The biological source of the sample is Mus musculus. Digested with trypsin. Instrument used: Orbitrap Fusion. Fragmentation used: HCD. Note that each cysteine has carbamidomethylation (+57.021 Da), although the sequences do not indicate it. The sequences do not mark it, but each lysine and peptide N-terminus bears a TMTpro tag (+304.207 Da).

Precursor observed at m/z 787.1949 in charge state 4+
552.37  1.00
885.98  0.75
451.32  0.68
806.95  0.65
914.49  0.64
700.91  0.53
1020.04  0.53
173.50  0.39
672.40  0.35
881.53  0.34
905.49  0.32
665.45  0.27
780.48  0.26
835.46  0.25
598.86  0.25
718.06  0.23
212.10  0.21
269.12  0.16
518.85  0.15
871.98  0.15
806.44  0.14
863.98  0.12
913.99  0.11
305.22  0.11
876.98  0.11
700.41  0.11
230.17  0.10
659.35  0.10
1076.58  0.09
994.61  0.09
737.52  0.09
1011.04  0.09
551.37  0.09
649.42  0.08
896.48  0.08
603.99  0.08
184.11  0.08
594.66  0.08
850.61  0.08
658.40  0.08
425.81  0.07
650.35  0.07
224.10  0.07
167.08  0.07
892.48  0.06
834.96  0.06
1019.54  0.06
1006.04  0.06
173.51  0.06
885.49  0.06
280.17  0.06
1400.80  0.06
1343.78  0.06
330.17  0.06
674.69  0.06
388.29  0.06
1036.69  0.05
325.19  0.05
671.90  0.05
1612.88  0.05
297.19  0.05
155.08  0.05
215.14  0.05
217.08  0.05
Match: KIWCFGPDGTGPNILTDITK, 0.99
Modified residues: only the fixed ones
Chemical formula: C125[13C]21H232N28[15N]6O39S
Calculated mass: 3144.7463 Da
Precursor error: +1.3 ppm
Bonds covered: 17 of 19
Protein match: Elongation factor 2 (Eef2, P58252)
Ions assigned: y2 (552.37) | b10++ (885.98) | y1 (451.32) | b8++ (806.95) | b11++ (914.49) | b6++ (700.91) | b13++ (1020.04) | b5++ (672.40) | y5 (881.53) | b11-H2O++ (905.49) | y3 (665.45) | y4 (780.48) | b9++ (835.46) | b4++ (598.86) | internal PN (212.10) | internal GPN (269.12) | b3++ (518.85) | whole tag (305.22) | b10-H2O++ (876.98) | b14++ (1076.58) | y6 (994.61) | b1 (737.52) | b13-H2O++ (1011.04) | internal PN-CO (184.11) | b2 (850.61) | b2++ (425.81) | b6 (1400.80) | b5 (1343.78) | internal LTD (330.17) | b3 (1036.69) | internal PNI (325.19) | b8 (1612.88) | internal GP (155.08) | internal LT (215.14) | internal TD (217.08)